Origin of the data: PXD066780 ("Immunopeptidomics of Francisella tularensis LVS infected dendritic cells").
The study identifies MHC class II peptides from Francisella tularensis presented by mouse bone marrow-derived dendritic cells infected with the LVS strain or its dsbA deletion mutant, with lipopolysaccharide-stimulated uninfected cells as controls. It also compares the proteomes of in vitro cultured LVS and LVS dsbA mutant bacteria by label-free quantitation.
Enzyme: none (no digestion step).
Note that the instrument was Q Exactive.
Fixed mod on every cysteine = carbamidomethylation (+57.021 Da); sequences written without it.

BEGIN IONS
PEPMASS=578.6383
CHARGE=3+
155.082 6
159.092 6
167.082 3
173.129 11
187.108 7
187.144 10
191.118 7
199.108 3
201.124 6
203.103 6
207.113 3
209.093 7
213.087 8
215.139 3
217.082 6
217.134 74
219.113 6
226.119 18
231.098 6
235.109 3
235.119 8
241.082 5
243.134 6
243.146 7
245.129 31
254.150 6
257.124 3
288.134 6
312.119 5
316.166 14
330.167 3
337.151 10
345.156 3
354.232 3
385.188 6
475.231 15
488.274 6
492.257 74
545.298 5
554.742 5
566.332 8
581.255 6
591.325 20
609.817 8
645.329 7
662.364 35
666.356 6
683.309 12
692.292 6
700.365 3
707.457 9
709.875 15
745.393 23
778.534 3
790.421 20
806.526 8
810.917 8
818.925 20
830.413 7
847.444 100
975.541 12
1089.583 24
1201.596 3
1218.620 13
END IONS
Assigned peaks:
m/z 492.26: y_4
m/z 591.33: y_5 +V
m/z 662.36: y_6 +A
m/z 790.42: y_7 +Q
m/z 847.44: y_8 +G
m/z 975.54: y_9 +K
m/z 488.27: y_9(2+)
m/z 1089.58: y_10 +N
m/z 545.30: y_10(2+)
m/z 1218.62: y_11 +E
m/z 609.82: y_11(2+)
m/z 666.36: y_12(2+) +L
m/z 709.88: y_13(2+) +S
m/z 745.39: y_14(2+) +A
m/z 818.93: y_15(2+) +F
m/z 245.13: b_2 +PF
m/z 316.17: b_3 +A
m/z 645.33: b_6 +SLE
m/z 475.23: y_4-NH3
m/z 830.41: y_8-NH3
m/z 1201.60: y_11-NH3
m/z 385.19: b_4-H2O
m/z 217.13: a_2
m/z 173.13: int. SL-CO
m/z 191.12: int. FA-CO
m/z 201.12: int. SL
m/z 215.14: int. LE-CO
m/z 219.11: int. FA
m/z 243.13: int. LE
m/z 243.15: int. NK
m/z 257.12: int. GQA
m/z 330.17: int. SLE
Candidate sequences:
#1 PFASLENKGQAVPRGY	99%
Elemental formula: C78H120N22O23
Theoretical neutral mass: 1732.8897 Da
Precursor error: +2.0 ppm
Matched intensity: 74%
Bonds covered: 12 of 15
Protein match: Type-1 angiotensin II receptor-associated protein (Agtrap, Q9WVK0)
Order not fixed by the main ion series: P13-Y16